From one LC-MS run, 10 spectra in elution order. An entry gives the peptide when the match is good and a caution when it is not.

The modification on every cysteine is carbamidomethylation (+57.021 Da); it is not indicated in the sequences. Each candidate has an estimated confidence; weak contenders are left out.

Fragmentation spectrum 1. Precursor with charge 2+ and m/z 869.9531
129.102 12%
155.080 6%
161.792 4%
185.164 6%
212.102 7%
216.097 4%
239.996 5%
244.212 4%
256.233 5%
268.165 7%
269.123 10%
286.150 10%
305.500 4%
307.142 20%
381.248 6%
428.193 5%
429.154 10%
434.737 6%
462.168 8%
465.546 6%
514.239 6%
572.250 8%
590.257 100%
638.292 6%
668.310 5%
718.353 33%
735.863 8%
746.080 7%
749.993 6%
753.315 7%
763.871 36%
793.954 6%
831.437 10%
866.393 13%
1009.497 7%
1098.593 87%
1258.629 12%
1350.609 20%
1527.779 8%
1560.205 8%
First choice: LVGPNCPGIIKPGECK (90%)
Explained intensity: 70% | Backbone bonds with an ion: 7 of 15 | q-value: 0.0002 | Protein: Succinate--CoA ligase [ADP/GDP-forming] subunit alpha, mitochondrial (MEDL_16659, A0A8S3R089) | Precursor neutral mass: 1737.892 Da
Marked peaks: 129.102 = y(1)-H2O, 155.080 = internal GP, 185.164 = a(2), 212.102 = internal PN, 268.165 = internal PGI, 269.123 = internal GPN, 307.142 = y(2), 381.248 = internal PGII, 428.193 = internal CPGI, 429.154 = internal GPNC, 572.250 = y(5)-H2O, 590.257 = y(5), 718.353 = y(6), 763.871 = y(14)^2, 831.437 = y(7), 1098.593 = y(10), 1258.629 = y(11)

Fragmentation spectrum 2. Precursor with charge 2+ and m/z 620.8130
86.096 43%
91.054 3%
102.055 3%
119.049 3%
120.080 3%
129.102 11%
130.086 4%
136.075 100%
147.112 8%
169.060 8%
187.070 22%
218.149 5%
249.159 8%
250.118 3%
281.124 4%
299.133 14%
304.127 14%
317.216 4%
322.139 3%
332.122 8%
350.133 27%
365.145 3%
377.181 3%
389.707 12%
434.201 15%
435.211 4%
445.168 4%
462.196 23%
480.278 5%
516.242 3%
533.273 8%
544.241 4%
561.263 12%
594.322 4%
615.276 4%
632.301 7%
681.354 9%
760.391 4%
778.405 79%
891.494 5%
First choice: EGYIPSNYVAK (99%)
Explained intensity: 85% | Backbone bonds with an ion: 9 of 10 | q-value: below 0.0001 | Protein: Tyrosine-protein kinase (MEDL_67357, A0A8S3VDI7) | Precursor neutral mass: 1239.611 Da
Marked peaks: 86.096 = imm(L/I), 102.055 = a(1), 129.102 = y(1)-H2O, 130.086 = y(1)-NH3, 136.075 = imm(Y), 147.112 = y(1), 169.060 = b(2)-H2O, 187.070 = b(2), 218.149 = y(2), 281.124 = internal PSN-H2O, 299.133 = internal PSN, 317.216 = y(3), 322.139 = a(3), 332.122 = b(3)-H2O, 350.133 = b(3), 365.145 = internal SNY, 377.181 = internal NYV, 389.707 = y(7)^2, 462.196 = internal PSNY, 480.278 = y(4), 561.263 = internal PSNYV, 594.322 = y(5), 632.301 = internal PSNYVA, 681.354 = y(6), 760.391 = y(7)-H2O, 778.405 = y(7), 891.494 = y(8)

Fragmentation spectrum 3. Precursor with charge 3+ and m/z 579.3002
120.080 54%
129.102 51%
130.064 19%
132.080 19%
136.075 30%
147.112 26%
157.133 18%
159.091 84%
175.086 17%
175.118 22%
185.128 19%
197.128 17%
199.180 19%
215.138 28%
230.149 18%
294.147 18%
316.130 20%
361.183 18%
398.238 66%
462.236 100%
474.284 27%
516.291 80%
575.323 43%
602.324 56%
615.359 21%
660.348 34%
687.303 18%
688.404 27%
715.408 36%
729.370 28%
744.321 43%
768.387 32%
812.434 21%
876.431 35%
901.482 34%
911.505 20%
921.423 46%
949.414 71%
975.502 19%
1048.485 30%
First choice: RFGLEGCEVLIPAM(ox)K (99%)
Explained intensity: 46% | Backbone bonds with an ion: 8 of 14 | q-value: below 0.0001 | Protein: oxoglutarate dehydrogenase (succinyl-transferring) (MEDL_47223, A0A8S3TLU8) | Precursor neutral mass: 1734.879 Da
Marked peaks: 120.080 = imm(F), 129.102 = y(1)-H2O, 147.112 = y(1), 230.149 = y(2)-CH4SO, 294.147 = y(2), 316.130 = internal PAM(ox), 398.238 = y(4)-CH4SO, 462.236 = y(4), 474.284 = b(4), 575.323 = y(5), 660.348 = b(6), 688.404 = y(6), 921.423 = a(8), 949.414 = b(8), 1048.485 = b(9)

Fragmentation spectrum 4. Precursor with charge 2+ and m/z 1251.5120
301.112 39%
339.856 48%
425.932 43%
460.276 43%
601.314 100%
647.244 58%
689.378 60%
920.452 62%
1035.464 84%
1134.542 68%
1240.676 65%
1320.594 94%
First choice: NADM(ox)SEDM(ox)QQDAVDCATQALEK (90%)
Explained intensity: 59% | Backbone bonds with an ion: 7 of 21 | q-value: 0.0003 | Protein: DYNLL (MEDL_4628, A0A8S3Q0J5) | Precursor neutral mass: 2501.009 Da
Marked peaks: 301.112 = b(3), 460.276 = y(4), 689.378 = y(6), 920.452 = y(8), 1035.464 = y(9), 1134.542 = y(10), 1320.594 = y(12)

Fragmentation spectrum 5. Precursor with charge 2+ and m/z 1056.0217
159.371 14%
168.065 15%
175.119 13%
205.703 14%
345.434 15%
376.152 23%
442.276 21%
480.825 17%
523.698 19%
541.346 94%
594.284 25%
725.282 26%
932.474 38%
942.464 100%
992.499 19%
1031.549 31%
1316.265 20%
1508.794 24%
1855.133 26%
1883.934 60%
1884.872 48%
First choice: VQPYDAYDKVEFDVPIGR (90%)
Explained intensity: 65% | Backbone bonds with an ion: 7 of 17 | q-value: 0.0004 | Precursor neutral mass: 2110.029 Da
Marked peaks: 175.119 = y(1), 376.152 = internal PYD, 442.276 = y(4), 541.346 = y(5), 725.282 = internal PYDAYD, 932.474 = y(8), 942.464 = y(16)^2, 1031.549 = y(9), 1508.794 = y(13), 1883.934 = y(16)

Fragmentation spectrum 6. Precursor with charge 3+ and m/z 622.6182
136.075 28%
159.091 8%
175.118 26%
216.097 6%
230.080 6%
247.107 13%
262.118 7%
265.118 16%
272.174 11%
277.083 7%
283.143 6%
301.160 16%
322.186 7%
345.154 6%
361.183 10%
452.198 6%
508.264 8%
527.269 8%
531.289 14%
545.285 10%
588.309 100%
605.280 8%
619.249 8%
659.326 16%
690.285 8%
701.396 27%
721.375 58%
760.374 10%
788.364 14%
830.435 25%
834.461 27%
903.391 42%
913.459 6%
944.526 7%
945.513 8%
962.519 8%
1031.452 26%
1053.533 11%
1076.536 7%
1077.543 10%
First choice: EYFNTAYM(ox)ELGGLGER (90%)
Explained intensity: 39% | Backbone bonds with an ion: 6 of 15 | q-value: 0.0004 | Precursor neutral mass: 1864.833 Da
Marked peaks: 136.075 = imm(Y), 175.118 = y(1), 265.118 = a(2), 361.183 = y(3), 531.289 = y(5), 588.309 = y(6), 701.396 = y(7), 830.435 = y(8), 1076.536 = y(10)-CH4SO
Probable co-eluting peptide: SGRPFNEDQIVNWFR, charge 3, m/z 622.31; its peaks: 301.160 = b(3), 322.186 = y(2), 508.264 = y(3), 545.285 = b(5), 659.326 = b(6), 721.375 = y(5), 788.364 = b(7), 834.461 = y(6), 903.391 = b(8), 962.519 = y(7), 1031.452 = b(9), 1077.543 = y(8)

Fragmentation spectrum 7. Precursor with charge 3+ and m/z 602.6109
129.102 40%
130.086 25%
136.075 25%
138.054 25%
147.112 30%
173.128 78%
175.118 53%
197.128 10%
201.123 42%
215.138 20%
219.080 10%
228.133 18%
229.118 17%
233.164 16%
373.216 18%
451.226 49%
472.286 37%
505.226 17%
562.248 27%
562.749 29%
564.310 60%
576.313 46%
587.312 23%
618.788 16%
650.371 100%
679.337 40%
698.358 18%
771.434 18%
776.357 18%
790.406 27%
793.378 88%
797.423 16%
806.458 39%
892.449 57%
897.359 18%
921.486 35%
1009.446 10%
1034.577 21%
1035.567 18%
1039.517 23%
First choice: AM(ox)SIM(ox)NSFVNDIFER (99%)
Explained intensity: 33% | Backbone bonds with an ion: 8 of 14 | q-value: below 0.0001 | Precursor neutral mass: 1804.811 Da
Marked peaks: 175.118 = y(1), 219.080 = b(2), 451.226 = y(3), 505.226 = internal DIFE, 564.310 = y(4), 679.337 = y(5), 776.357 = y(6)-NH3, 793.378 = y(6), 892.449 = y(7), 1039.517 = y(8)

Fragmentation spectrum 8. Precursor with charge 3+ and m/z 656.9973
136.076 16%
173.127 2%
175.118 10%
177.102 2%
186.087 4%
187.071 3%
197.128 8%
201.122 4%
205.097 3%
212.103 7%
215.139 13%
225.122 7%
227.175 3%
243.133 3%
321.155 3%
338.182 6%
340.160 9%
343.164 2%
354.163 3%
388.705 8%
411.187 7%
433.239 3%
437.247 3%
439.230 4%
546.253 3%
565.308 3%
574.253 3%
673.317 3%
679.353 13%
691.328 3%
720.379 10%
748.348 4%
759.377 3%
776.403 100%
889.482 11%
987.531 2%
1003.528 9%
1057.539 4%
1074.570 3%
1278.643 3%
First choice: ELEGYVGFANLPNQVYR (99%)
Explained intensity: 88% | Backbone bonds with an ion: 12 of 16 | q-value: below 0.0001 | Protein: SEPT7 (MEDL_45425, A0A8S3TVI5) | Precursor neutral mass: 1967.970 Da
Marked peaks: 136.076 = imm(Y), 175.118 = y(1), 177.102 = internal GF-CO, 186.087 = internal AN, 187.071 = internal EG, 205.097 = internal GF, 212.103 = internal PN, 215.139 = a(2), 225.122 = b(2)-H2O, 243.133 = b(2), 321.155 = y(2)-NH3, 338.182 = y(2), 340.160 = internal PNQ, 354.163 = b(3)-H2O, 388.705 = y(6)^2, 411.187 = b(4)-H2O, 437.247 = y(3), 439.230 = internal NLPN, 565.308 = y(4), 574.253 = b(5)-H2O, 673.317 = b(6)-H2O, 679.353 = y(5), 691.328 = b(6), 748.348 = b(7), 759.377 = y(6)-NH3, 776.403 = y(6), 889.482 = y(7), 1003.528 = y(8), 1057.539 = y(9)-NH3, 1074.570 = y(9), 1278.643 = y(11)

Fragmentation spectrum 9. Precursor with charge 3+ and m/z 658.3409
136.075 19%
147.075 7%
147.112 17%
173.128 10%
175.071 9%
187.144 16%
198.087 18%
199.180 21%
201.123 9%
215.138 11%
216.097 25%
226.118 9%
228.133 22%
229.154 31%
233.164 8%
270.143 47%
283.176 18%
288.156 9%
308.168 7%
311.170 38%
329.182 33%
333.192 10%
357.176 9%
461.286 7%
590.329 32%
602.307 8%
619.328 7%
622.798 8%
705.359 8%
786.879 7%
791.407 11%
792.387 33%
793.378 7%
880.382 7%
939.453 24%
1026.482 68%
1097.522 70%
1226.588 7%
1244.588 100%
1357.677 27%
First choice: SSLLNTIFASFSDEKWK (99%)
Explained intensity: 81% | Backbone bonds with an ion: 14 of 16 | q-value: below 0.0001 | Precursor neutral mass: 1972.001 Da
Marked peaks: 147.075 = a(2), 147.112 = y(1), 173.128 = internal SL-CO, 175.071 = b(2), 187.144 = internal TI-CO, 198.087 = internal NT-H2O, 201.123 = internal SL, 215.138 = internal TI, 216.097 = internal NT, 228.133 = internal LN, 270.143 = b(3)-H2O, 288.156 = b(3), 311.170 = internal LNT-H2O, 329.182 = internal LNT, 333.192 = y(2), 461.286 = y(3), 590.329 = y(4), 622.798 = y(10)^2, 705.359 = y(5), 786.879 = y(13)^2, 792.387 = y(6), 939.453 = y(7), 1026.482 = y(8), 1097.522 = y(9), 1226.588 = y(10)-H2O, 1244.588 = y(10), 1357.677 = y(11)

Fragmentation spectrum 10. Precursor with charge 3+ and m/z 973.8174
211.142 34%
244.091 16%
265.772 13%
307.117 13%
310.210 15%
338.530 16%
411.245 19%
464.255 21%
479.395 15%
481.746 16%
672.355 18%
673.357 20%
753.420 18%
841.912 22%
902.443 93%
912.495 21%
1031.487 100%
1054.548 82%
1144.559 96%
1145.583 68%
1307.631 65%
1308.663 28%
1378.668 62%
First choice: LPVIVDM(ox)AAQIADGMAYLETENFVHR (80%) or LPVIVDMAAQIADGM(ox)AYLETENFVHR (10%)
These differ only in where the modification sits.
Protein: Tyrosine-protein kinase (MEDL_53516, A0A8S3U615) | Precursor neutral mass: 2918.430 Da
Marked peaks (first sequence): 211.142 = b(2), 244.091 = internal EN, 310.210 = b(3), 411.245 = y(3), 672.355 = y(5), 902.443 = y(7), 1031.487 = y(8), 1054.548 = b(10), 1144.559 = y(9), 1307.631 = y(10), 1378.668 = y(11)

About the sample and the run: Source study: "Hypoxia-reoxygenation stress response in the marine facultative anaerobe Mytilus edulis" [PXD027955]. Origin (species): Mytilus edulis. Experimental condition: material: digestive gland mitochondria; extract: phosphoprotein enrichment; treatment: normoxic control. Proteins were proteolysed with trypsin. MS used: Q Exactive.